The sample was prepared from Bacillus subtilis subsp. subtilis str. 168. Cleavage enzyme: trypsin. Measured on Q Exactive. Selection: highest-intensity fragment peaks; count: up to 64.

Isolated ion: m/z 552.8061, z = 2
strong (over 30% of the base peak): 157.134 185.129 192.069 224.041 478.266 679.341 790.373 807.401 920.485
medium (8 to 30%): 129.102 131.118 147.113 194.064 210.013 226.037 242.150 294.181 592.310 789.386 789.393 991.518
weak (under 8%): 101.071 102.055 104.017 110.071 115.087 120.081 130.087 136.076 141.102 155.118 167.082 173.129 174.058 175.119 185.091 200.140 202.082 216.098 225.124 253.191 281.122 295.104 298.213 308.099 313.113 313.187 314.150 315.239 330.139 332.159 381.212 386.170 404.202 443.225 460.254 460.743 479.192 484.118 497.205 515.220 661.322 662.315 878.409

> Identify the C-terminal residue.
Lysine, written K.

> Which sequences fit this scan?
LAIQSNPSFK
Confidence: 99%

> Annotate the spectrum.
m/z 101.071: immonium Q
m/z 120.081: immonium F
m/z 129.102: y1-H2O
m/z 130.087: y1-NH3
m/z 147.113: y1
m/z 157.134: a2
m/z 167.082: internal-PS-H2O
m/z 185.091: internal-PS
m/z 185.129: b2
m/z 202.082: internal-SN
m/z 216.098: internal-QS
m/z 242.150: internal-IQ
m/z 294.181: y2
m/z 298.213: b3
m/z 313.187: internal-AIQ
m/z 314.150: internal-PSF-H2O
m/z 330.139: internal-QSN
m/z 332.159: internal-PSF
m/z 381.212: y3
m/z 404.202: y7^2
m/z 443.225: internal-IQSN
m/z 460.254: y4-H2O
m/z 460.743: y8^2
m/z 478.266: y4
m/z 592.310: y5
m/z 662.315: y6-NH3
m/z 679.341: y6
m/z 789.386: y7-H2O
m/z 790.373: y7-NH3
m/z 807.401: y7
m/z 920.485: y8
m/z 991.518: y9